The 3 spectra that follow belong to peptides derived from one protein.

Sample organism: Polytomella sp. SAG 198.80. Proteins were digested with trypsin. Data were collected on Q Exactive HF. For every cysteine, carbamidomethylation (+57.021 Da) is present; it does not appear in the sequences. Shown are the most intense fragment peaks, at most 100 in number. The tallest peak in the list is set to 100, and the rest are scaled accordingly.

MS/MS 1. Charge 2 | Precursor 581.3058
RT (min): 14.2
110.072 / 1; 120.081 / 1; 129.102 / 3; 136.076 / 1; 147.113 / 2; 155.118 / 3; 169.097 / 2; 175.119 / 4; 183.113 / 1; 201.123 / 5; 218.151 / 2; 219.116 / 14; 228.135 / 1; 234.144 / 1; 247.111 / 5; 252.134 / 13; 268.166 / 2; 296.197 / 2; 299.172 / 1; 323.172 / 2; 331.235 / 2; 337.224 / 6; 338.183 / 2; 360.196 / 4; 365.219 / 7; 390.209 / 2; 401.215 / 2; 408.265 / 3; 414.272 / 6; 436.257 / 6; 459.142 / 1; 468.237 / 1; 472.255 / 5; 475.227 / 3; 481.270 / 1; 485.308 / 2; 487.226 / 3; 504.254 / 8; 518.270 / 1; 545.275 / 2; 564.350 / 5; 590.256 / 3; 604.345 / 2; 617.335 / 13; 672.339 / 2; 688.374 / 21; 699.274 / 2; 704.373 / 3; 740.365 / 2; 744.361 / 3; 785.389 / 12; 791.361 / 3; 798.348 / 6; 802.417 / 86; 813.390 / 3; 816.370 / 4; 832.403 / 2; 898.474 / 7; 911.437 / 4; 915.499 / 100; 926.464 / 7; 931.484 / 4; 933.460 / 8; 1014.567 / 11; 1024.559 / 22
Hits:
#1 M[Oxidation]VINALNSGAR (99%)
Fragment assignments:
175.119 y1
183.113 b2-CH4SO
219.116 a2
228.135 internal IN
247.111 b2
296.197 b3-CH4SO
299.172 internal INA
360.196 b3
390.209 y4
487.226 y5-NH3
504.254 y5
545.275 b5
617.335 y6
688.374 y7
785.389 y8-NH3
802.417 y8
898.474 y9-NH3
915.499 y9
1014.567 y10

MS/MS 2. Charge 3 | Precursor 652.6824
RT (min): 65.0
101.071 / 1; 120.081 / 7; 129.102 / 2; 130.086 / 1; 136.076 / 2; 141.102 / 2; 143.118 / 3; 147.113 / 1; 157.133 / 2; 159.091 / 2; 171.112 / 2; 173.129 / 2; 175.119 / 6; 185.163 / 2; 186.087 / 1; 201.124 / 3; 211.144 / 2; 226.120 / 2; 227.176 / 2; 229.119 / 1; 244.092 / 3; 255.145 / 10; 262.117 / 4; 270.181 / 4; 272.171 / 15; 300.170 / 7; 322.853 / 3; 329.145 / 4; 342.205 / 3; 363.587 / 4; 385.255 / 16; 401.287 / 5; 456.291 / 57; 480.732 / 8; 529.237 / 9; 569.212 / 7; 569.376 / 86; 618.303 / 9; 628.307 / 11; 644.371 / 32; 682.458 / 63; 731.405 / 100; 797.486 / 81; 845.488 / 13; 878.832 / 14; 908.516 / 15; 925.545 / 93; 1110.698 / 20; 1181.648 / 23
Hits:
#1 LWNDVFNAAQDLLALPR (99%)
Fragment assignments:
101.071 immonium Q
120.081 immonium F
159.091 immonium W
175.119 y1
186.087 internal NA
201.124 internal DL-CO
211.144 internal LP
227.176 internal LL
229.119 internal DL
244.092 internal QD
255.145 y2-NH3
262.117 internal FN
272.171 y2
300.170 b2
329.145 internal NDV
385.255 y3
456.291 y4
529.237 b4
569.376 y5
628.307 b5
682.458 y6
797.486 y7
908.516 y8-NH3
925.545 y8

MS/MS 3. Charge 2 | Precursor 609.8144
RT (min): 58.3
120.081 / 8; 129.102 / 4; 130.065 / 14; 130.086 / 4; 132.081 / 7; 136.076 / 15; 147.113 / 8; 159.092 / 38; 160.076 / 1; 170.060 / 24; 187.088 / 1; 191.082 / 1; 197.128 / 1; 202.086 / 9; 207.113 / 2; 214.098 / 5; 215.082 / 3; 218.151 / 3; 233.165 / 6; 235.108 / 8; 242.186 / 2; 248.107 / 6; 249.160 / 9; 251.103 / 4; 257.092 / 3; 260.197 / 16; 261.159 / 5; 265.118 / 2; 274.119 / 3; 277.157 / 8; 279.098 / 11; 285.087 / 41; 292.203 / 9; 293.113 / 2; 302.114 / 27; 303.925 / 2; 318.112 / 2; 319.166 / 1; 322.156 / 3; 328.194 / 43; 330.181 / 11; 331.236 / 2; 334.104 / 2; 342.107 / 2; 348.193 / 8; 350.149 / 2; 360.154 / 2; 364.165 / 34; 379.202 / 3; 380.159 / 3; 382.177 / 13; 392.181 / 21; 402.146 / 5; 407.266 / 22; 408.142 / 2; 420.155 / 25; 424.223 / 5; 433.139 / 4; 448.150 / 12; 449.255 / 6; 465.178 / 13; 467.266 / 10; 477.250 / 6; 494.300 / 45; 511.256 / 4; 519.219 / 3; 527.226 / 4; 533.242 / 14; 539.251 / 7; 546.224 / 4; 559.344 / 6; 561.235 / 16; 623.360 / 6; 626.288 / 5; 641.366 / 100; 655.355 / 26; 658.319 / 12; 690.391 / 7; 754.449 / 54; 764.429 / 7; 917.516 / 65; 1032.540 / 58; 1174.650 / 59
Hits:
#1 WDYIFSFIK (99%)
Fragment assignments:
120.081 immonium F
129.102 y1-H2O
130.086 y1-NH3
136.076 immonium Y
147.113 y1
159.092 immonium W
207.113 internal FS-CO
233.165 internal IF-CO
235.108 internal FS
242.186 y2-H2O
249.160 internal YI-CO
251.103 internal DY-CO
260.197 y2
261.159 internal IF
274.119 a2
277.157 internal YI
279.098 internal DY
302.114 b2
330.181 internal IFS-H2O
348.193 internal IFS
364.165 internal FSF-H2O
382.177 internal FSF
392.181 internal DYI
407.266 y3
424.223 internal YIF
465.178 b3
494.300 y4
511.256 internal YIFS
539.251 internal DYIF
623.360 y5-H2O
641.366 y5
754.449 y6
917.516 y7
1032.540 y8

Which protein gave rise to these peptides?
malate synthase (PPAR00522_LOCUS13351, A0A7S0V1W2, Polytomella parva).

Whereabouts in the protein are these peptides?
MVINALNSGAR (98-108), LWNDVFNAAQDLLALPR (244-260), WDYIFSFIK (297-305).

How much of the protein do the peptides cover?
Coverage = 37/562 residues = 7%.